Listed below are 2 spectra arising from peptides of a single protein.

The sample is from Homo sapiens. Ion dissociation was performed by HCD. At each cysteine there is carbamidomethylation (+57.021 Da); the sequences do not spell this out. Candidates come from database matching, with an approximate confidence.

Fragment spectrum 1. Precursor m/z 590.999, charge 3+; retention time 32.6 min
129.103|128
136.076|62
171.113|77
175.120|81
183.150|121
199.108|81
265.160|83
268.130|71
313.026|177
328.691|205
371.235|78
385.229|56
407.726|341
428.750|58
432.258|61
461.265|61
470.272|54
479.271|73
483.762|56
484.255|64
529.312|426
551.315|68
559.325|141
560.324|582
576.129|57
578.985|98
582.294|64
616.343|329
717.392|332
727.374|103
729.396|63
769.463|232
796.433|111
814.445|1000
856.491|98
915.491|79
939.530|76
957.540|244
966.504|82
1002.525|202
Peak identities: 175.12 [y1 +R], 432.26 [y4 +GSL], 529.31 [y5 +P], 265.16 [y5^2], 616.34 [y6 +S], 717.39 [y7 +T], 814.45 [y8 +P], 407.73 [y8^2], 915.49 [y9 +T], 1002.53 [y10 +S], 559.33 [b5], 328.69 [b6^2 +P], 769.46 [b7 +I], 385.23 [b7^2], 856.49 [b8 +S], 428.75 [b8^2], 957.54 [b9 +T], 479.27 [b9^2], 796.43 [y8-18], 199.11 [b2-17], 939.53 [b9-18], 470.27 [b9-18^2]
Peptide call: KSKQSPISTPTSPGSLR
Posterior probability: 99%

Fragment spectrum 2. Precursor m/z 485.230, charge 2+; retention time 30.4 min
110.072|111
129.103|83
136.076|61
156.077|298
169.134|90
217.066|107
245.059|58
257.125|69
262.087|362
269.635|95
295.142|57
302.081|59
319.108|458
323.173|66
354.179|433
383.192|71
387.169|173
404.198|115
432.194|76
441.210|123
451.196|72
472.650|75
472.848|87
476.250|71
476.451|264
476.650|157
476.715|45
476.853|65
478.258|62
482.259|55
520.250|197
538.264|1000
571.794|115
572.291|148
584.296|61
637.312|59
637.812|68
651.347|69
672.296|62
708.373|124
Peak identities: 156.08 [y1 +H], 257.13 [y2 +T], 354.18 [y3 +P], 441.21 [y4 +S], 538.26 [y5 +P], 269.64 [y5^2], 651.35 [y6 +L], 708.37 [y7 +G], 262.09 [b2 +M[Oxidation]N], 319.11 [b3 +G], 432.19 [b4 +L], 520.25 [y5-18], 245.06 [b2-17], 302.08 [b3-17], 404.20 [a4], 476.72 [p-17^2], 383.19 [int PSPT], 110.07 [H immonium]
Peptide call: M[Oxidation]NGLPSPTH
Posterior probability: 99%

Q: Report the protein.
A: Neuronal migration protein doublecortin (DCX, O43602).

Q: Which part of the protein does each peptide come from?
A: MNGLPSPTH (23-31), KSKQSPISTPTSPGSLR (328-344).

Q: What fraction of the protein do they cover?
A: Out of 365 residues, 26; that is 7%.